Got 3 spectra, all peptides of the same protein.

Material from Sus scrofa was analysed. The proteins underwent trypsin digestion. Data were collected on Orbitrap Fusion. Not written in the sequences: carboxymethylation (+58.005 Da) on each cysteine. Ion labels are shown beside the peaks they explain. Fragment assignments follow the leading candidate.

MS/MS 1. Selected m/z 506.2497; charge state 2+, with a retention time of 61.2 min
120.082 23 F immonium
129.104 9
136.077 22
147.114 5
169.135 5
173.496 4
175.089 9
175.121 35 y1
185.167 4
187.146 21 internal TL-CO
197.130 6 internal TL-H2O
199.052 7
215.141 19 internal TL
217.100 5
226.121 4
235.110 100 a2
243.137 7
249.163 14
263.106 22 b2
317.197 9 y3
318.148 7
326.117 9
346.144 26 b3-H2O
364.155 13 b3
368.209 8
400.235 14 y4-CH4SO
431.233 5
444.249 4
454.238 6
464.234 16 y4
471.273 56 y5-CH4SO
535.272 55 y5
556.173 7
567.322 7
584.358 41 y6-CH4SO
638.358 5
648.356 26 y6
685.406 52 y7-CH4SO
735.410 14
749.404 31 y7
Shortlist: {"DFTLAM[Oxidation]AAR": 0.99}

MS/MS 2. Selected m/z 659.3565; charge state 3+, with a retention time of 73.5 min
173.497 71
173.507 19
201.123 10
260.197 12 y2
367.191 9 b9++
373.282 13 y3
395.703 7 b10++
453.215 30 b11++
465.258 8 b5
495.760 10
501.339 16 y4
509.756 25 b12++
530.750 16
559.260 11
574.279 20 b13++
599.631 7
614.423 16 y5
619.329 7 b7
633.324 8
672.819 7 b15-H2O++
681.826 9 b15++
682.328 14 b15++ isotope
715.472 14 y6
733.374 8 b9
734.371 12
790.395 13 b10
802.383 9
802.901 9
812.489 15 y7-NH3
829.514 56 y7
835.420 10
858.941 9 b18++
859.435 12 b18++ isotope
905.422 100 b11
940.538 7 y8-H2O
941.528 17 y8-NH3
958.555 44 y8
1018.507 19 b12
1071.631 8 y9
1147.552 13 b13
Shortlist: {"RPPGGPGGGGDLENTLQLIK": 0.99}

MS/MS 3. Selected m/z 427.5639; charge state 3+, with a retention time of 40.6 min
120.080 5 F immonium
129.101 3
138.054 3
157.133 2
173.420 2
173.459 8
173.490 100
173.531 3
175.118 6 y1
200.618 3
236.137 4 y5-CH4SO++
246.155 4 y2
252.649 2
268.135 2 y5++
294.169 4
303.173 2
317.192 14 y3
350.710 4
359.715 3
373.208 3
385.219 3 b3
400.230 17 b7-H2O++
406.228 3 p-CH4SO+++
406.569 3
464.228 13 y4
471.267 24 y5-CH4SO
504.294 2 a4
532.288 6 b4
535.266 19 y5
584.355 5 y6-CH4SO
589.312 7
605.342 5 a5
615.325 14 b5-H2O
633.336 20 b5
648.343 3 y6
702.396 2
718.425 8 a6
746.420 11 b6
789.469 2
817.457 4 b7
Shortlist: {"LRDFTLAM[Oxidation]AAR": 0.99}

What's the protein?
Olfactomedin like 3 (OLFML3, H6UWK6).

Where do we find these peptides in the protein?
LRDFTLAMAAR (187-197), DFTLAMAAR (189-197), RPPGGPGGGGDLENTLQLIK (225-244).

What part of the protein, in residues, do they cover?
Sequence coverage: 31/407 residues, 8%.